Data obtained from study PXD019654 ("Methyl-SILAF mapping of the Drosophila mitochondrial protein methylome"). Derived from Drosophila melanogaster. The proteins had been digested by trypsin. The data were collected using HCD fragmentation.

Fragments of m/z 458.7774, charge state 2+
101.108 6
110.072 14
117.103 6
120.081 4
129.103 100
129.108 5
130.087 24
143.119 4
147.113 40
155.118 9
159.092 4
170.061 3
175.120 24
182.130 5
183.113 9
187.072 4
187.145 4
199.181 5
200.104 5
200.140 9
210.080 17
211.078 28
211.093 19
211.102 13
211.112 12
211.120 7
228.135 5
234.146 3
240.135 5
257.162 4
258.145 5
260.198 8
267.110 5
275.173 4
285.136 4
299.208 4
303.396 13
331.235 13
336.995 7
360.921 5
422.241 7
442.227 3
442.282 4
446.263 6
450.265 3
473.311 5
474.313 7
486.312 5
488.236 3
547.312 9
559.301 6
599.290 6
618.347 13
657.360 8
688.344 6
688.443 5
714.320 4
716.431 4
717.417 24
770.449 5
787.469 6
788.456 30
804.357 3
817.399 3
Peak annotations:
| m/z | ion |
|---|---|
| 147.113 | y1 +K |
| 260.198 | y2 +I |
| 331.235 | y3 +A |
| 446.263 | y4 +N[Deamidated] |
| 547.312 | y5 +T |
| 618.347 | y6 +A |
| 717.417 | y7 +V |
| 788.456 | y8 +A |
| 200.140 | b2 +KA |
| 299.208 | b3 +V |
| 657.360 | b7 |
| 770.449 | b8 +I |
| 129.103 | y1-18 |
| 130.087 | y1-17 |
| 182.130 | b2-18 |
| 183.113 | b2-17 |
| 101.108 | a1 |
| 450.265 | parent-17^2+ |
Best hit: KAVATN[Deamidated]AIK
Estimated confidence: 0.99
Modified residues: deamidation on N6 | Calculated monoisotopic mass: 915.5389 Da | Share of listed intensity explained: 49% | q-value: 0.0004 | Protein: Mitochondrial 2-oxoglutarate/malate carrier protein (Dmel\CG1907, Q9VAJ9) | Location: 12-20 | Taxon: Drosophila melanogaster | Neutral mass: 915.540 Da